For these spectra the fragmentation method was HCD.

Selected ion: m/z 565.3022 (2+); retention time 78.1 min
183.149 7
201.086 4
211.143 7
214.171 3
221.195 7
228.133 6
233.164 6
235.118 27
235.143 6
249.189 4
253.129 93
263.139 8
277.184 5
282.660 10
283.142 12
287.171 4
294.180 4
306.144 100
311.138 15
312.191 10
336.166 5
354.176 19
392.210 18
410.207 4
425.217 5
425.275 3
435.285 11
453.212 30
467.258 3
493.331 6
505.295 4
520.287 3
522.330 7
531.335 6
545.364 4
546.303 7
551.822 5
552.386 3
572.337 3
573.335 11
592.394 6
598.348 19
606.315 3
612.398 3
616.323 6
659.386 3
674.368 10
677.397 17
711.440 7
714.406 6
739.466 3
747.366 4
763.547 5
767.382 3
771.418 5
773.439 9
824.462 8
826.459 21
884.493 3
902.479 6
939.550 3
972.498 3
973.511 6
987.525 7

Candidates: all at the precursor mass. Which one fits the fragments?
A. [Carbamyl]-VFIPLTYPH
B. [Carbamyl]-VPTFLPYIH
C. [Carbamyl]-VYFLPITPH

Answer C: [Carbamyl]-VYFLPITPH.

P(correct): 0.99
Peak labels: 253.129 y2; 354.176 y3; 467.258 y4; 282.660 y5^2; 677.397 y6; 824.462 y7; 987.525 y8; 306.144 b2; 453.212 b3; 235.118 y2-H2O; 336.166 y3-H2O; 546.303 y5-H2O; 659.386 y6-H2O; 425.217 a3; 183.149 int LP-CO; 211.143 int LP; 283.142 int YF-CO; 294.180 int PIT-H2O; 311.138 int YF; 312.191 int PIT; 425.275 int LPIT